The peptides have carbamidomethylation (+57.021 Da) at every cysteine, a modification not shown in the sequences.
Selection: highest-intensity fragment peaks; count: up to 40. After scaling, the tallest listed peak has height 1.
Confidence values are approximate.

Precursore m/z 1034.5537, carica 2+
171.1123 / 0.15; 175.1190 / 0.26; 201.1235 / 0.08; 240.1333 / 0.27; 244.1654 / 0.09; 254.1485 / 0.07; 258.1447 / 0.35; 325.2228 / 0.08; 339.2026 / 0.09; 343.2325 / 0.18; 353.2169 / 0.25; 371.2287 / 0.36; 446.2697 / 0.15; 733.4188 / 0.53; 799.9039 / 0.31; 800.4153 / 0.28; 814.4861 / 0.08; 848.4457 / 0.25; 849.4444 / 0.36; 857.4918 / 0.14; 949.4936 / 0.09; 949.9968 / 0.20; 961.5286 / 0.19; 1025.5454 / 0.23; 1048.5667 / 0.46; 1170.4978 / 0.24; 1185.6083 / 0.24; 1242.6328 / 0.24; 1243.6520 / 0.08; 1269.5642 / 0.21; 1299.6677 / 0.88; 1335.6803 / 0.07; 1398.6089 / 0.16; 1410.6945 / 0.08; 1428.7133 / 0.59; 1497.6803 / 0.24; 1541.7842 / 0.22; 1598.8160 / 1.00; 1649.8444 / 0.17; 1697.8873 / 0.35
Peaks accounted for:
  175.1190 y1 +R
  446.2697 y4 +GTL
  733.4188 y7 +SSL
  848.4457 y8 +D
  961.5286 y9 +I
  1048.5667 y10 +S
  1185.6083 y11 +H
  1242.6328 y12 +G
  1299.6677 y13 +G
  1428.7133 y14 +E
  1541.7842 y15 +L
  1598.8160 y16 +G
  799.9039 y16^2+
  1697.8873 y17 +V
  849.4444 y17^2+
  949.4936 y19^2+ +SL
  171.1123 b2 +VA
  258.1447 b3 +S
  371.2287 b4 +L
  1335.6803 b14
  1410.6945 y14-18
  240.1333 b3-18
  353.2169 b4-18
  343.2325 a4
  1025.5454 precursor-18^2+
  201.1235 internal SL
Putative IDs:
* VASLVGLEGGHSIDSSLGTLR - 99%
Molecular formula: C88H150N26O31
Calculated monoisotopic mass: 2067.0960 Da
Mass error: -1.5 ppm
Explained intensity: 79%
Source protein: Dipeptidase (DPMN_063759, A0A9D4CBJ7)
Position in protein: 212-232
Protein's organism: Dreissena polymorpha
Precursor neutral mass: 2067.093 Da
Order not fixed by the main ion series: V1-A2, S15-L17, G18-L20

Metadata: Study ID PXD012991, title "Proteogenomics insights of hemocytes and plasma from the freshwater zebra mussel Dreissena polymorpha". The sample originates from Dreissena polymorpha. The protease used was trypsin. Data acquired on Q Exactive.